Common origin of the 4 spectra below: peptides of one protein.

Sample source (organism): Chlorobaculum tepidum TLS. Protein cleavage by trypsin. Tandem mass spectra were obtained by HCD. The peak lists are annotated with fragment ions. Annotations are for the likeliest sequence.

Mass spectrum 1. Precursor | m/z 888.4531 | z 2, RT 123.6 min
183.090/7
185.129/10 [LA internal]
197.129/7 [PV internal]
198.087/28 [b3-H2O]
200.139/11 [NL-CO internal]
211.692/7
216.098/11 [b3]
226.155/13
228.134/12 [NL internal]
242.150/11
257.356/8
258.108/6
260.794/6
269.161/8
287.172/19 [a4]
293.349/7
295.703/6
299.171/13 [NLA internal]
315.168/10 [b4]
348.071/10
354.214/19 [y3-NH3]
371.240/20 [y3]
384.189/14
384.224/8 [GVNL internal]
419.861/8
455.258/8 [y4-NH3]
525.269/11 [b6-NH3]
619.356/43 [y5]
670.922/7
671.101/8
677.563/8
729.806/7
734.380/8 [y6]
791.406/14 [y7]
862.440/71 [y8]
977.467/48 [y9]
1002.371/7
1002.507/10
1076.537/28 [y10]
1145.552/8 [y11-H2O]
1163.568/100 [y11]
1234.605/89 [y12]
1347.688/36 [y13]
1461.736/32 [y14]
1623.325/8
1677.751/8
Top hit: ASGVNLASVDAGDFTPVR - very strong, 99%

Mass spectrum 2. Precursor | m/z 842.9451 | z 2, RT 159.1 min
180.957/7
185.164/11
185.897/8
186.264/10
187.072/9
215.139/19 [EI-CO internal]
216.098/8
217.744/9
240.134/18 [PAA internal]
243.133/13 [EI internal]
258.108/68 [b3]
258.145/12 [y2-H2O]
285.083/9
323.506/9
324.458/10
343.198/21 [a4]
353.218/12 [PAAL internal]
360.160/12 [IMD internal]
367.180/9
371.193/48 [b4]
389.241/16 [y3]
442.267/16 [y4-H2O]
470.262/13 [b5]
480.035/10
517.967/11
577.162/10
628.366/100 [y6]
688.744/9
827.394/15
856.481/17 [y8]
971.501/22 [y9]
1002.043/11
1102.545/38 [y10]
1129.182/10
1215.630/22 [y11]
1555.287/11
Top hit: GAEIVIMDIDPAALEK - very strong, 99%

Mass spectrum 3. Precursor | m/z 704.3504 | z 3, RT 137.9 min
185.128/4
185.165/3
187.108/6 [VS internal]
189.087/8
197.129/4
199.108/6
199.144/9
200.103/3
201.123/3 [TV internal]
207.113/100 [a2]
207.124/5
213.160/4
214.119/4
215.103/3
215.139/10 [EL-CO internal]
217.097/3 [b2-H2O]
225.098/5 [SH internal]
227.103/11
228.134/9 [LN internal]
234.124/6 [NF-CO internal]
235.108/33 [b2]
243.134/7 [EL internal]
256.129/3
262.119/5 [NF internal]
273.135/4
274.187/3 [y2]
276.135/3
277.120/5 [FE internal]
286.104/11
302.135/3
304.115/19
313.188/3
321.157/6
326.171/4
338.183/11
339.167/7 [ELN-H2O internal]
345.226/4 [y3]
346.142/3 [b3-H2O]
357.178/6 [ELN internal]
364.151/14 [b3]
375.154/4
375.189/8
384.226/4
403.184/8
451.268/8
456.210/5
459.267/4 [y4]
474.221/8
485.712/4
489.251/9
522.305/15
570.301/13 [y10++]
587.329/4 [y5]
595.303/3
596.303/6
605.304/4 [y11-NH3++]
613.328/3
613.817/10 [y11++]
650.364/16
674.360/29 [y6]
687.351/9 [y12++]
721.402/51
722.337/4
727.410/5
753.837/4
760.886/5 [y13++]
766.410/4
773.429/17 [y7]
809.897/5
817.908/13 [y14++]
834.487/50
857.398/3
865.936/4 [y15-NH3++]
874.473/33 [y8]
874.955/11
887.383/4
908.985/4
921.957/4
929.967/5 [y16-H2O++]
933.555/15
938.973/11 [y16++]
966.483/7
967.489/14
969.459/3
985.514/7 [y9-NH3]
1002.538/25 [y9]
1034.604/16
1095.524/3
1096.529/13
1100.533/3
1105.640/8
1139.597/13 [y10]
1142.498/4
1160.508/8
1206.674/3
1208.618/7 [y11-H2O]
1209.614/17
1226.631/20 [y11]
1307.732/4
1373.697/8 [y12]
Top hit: SFELNFFSHQTVSQNAVR - very strong, 99%
Likely also present: TSDVAGDGTTTATVLAQAIYR (3+, m/z 704.36): b2 189.087, b3 304.115, y2 338.183, b4 403.184, y3 451.268, b5 474.221, y4 522.305, y5 650.364, y6 721.402, y7 834.487, y8 933.555, y9 1034.604, y10 1105.640, y12 1307.732

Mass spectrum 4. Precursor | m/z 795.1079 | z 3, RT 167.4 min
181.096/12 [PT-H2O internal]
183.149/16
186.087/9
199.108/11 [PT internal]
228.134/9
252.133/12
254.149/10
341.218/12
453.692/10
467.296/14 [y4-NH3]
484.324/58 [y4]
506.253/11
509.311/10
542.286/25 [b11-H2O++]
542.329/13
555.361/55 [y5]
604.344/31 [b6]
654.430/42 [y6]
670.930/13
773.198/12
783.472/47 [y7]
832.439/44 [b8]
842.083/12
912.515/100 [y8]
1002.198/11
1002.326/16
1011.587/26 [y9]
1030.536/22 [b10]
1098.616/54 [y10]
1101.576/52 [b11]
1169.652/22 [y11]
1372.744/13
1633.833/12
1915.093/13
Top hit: KVFASAPMPTAIASVEEVAPIVR - very strong, 99%

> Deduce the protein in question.
Oxidoreductase, short-chain dehydrogenase/reductase family (CT1774, Q8KBL2).

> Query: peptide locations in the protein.
ASGVNLASVDAGDFTPVR (60-77), KVFASAPMPTAIASVEEVAPIVR (240-262), GAEIVIMDIDPAALEK (469-484), SFELNFFSHQTVSQNAVR (546-563).

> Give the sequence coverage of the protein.
Out of 694 residues, 75; that is 11%.